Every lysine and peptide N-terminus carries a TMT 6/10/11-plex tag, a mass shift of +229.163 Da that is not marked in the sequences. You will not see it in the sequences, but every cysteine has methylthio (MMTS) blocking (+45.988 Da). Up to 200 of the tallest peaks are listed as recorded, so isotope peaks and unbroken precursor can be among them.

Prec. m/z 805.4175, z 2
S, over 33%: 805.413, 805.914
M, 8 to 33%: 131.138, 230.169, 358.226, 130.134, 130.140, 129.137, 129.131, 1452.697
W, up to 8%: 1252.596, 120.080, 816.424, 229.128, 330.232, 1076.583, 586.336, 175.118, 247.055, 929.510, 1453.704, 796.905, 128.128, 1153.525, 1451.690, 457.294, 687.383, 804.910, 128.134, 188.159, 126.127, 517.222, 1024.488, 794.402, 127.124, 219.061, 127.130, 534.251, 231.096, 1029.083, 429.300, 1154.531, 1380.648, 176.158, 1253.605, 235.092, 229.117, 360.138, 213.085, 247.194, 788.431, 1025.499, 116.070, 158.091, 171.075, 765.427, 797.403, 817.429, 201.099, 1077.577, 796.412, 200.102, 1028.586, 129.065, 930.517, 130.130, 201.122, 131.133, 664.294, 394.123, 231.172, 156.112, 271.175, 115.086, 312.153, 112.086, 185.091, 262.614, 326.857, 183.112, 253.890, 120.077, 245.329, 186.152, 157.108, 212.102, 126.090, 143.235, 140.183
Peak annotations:
175.118  y1
534.251  y4
794.402  y6
1024.488  y8
1153.525  y9
1252.596  y10
358.226  b1
457.294  b2
586.336  b3
687.383  b4
816.424  b5
929.510  b6
1076.583  b7
157.108  y1-H2O
158.091  y1-NH3
271.175  y2-NH3
517.222  y4-NH3
664.294  y5-NH3
330.232  a1
429.300  a2
788.431  a5
796.412  prec-H2O(2+)
796.905  prec-NH3(2+)
805.413  prec(2+)
201.122  VE-CO internal
213.085  ET-H2O internal
219.061  PC-CO internal
229.117  VE internal
231.096  ET internal
247.055  PC internal
360.138  ETE internal
394.123  FPC internal
112.086  imm(R-NH3)
120.080  imm(F)
230.169  whole tag
126.127  reporter
127.124  reporter
127.130  reporter
128.128  reporter
128.134  reporter
129.131  reporter
129.137  reporter
130.130  reporter
130.134  reporter
130.140  reporter
131.133  reporter
131.138  reporter
231.172  whole tag 13C
797.403  prec-NH3(2+) 13C
805.914  prec(2+) 13C
817.429  b5 13C
930.517  b6 13C
1025.499  y8 13C
1077.577  b7 13C
1154.531  y9 13C
1253.605  y10 13C
Peptide call: QVETELFPCLR 0.99
Monoisotopic mass: 1608.8207 Da | Share of listed intensity explained: 88% | Bond coverage: 8 of 10 | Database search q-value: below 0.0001 | Source protein: Aldo-keto reductase family 7 member A3 (Akr7a3, P38918)

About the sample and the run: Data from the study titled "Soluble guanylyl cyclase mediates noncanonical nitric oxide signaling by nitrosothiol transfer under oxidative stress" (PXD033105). Species listed for the study: Mus musculus and Rattus norvegicus. Digest: trypsin. Spectrometer: Q Exactive HF.